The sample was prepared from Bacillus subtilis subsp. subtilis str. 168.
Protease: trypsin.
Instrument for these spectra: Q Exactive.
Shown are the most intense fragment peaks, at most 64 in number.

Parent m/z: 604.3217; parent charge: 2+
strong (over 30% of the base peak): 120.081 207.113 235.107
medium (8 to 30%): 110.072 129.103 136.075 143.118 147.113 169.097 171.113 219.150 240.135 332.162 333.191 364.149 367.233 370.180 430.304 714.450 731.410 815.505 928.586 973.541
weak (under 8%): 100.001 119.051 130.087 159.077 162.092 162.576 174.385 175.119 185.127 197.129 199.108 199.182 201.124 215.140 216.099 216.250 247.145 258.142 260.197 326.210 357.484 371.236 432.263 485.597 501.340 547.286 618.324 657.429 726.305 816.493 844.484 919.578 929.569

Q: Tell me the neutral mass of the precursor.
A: 1206.629 Da. Working: subtract the proton mass 1.00728 from the m/z, then multiply by 2.

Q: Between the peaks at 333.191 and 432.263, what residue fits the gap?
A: Subtraction gives 99.072, which matches the residue mass of valine (V) (99.068).

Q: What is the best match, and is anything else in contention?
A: SFEIIADVWK (99%)

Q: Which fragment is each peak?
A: 207.113 -> a2 | 120.081 -> Imm-F | 235.107 -> b2 | 147.113 -> y1 | 364.149 -> b3 | 731.410 -> y6 | 129.103 -> y1-H2O | 333.191 -> y2 | 973.541 -> y8 | 130.087 -> y1-NH3 | 618.324 -> y5 | 844.484 -> y7 | 432.263 -> y3 | 547.286 -> y4 | 185.127 -> int(IA)

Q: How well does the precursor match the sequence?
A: The error is +0.3 ppm relative to the theoretical m/z of 604.3215.

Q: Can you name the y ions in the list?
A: y1, y2, y3, y4, y5, y6, y7 and y8.

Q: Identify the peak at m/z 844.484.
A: m/z 844.484 is identified as y7, representing the last 7 residues (IIADVWK), charge 1+.

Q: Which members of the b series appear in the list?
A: b2 and b3.